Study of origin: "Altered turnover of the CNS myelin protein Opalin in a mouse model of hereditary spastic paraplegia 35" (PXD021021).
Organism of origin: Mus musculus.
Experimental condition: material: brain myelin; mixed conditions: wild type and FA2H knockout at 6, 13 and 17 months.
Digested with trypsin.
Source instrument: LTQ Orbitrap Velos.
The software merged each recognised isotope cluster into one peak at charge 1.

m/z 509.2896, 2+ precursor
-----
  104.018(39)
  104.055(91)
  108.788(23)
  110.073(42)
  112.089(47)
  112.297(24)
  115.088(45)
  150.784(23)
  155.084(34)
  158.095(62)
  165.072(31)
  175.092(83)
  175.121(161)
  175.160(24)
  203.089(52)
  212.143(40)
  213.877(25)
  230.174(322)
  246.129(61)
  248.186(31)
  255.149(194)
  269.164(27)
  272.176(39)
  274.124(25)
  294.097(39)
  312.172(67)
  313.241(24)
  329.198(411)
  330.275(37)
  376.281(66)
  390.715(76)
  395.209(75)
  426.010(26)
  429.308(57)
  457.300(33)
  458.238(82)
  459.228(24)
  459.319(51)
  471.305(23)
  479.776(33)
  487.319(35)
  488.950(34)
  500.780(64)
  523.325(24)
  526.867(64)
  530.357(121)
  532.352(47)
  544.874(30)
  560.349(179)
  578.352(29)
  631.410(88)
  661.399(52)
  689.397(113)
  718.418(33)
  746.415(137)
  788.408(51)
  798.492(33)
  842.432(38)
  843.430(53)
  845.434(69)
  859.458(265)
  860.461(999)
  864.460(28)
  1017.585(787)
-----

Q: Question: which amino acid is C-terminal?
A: Residue: arginine (R).

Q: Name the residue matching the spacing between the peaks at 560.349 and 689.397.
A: The gap amounts to 129.048; the matching residue is glutamate (E) at residue mass 129.043.

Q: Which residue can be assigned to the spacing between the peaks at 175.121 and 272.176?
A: They sit 97.055 apart, and that matches proline (P) (residue mass 97.053).

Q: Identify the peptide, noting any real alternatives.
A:
1. MAK(+229.16)EGPR, good

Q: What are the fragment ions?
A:
- 1017.585: precursor
- 329.198: y3
- 230.174: whole tag
- 255.149: y2-NH3
- 560.349: b3
- 175.121: y1
- 746.415: b5
- 689.397: b4
- 104.055: immonium M
- 175.092: a2
- 458.238: y4
- 312.172: y3-NH3
- 500.780: precursor-NH3++
- 158.095: y1-NH3
- 661.399: a4
- 203.089: b2
- 532.352: a3
- 112.089: immonium R-NH3
- 272.176: y2
- 718.418: a5

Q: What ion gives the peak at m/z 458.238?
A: At m/z 458.238: y4, corresponding to the last 4 residues (EGPR), charge 1+.

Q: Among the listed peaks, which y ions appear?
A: y1, y2, y3 and y4.

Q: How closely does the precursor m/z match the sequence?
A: From the calculated m/z, 509.2893, an error of +0.6 ppm follows.